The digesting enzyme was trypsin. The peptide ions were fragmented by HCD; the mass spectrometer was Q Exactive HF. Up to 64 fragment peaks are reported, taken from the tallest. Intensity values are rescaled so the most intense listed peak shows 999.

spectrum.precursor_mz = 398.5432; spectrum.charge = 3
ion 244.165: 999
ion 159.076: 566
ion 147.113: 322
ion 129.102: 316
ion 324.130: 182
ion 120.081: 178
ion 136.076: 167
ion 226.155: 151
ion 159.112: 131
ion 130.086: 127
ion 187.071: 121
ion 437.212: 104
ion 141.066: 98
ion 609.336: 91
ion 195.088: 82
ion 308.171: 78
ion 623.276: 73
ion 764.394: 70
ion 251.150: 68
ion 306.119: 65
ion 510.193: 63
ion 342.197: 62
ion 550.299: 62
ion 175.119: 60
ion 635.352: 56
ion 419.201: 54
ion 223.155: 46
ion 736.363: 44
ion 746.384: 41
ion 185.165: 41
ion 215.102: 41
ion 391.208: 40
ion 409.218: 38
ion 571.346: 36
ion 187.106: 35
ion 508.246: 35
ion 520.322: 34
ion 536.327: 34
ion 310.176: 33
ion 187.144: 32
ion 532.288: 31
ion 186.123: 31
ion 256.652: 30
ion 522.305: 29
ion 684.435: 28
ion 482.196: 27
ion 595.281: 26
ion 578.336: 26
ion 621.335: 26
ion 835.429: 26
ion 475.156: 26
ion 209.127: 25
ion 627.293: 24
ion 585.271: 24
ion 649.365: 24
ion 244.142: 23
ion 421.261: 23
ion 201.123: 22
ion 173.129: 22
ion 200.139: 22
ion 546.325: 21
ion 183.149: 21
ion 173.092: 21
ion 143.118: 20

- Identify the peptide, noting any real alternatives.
  - DAEGHIIVDPK (secure, 99%)

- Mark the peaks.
  y1-H2O (129.102), y1-NH3 (130.086), y1 (147.113), a2 (159.076), b2 (187.071), internal-VD-CO (187.106), internal-GH (195.088), internal-VD (215.102), internal-HI-CO (223.155), y2-H2O (226.155), y2 (244.165), internal-HI (251.150), internal-EGH-H2O (306.119), internal-GHI (308.171), internal-EGH (324.130), b8-H2O²⁺ (409.218), internal-EGHI (437.212), a5 (482.196), b5 (510.193), y5 (571.346), a6 (595.281), b6 (623.276), y6 (684.435), b7 (736.363), b8 (835.429)

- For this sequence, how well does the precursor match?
  The calculated m/z is 398.5435, so the error is -0.9 ppm.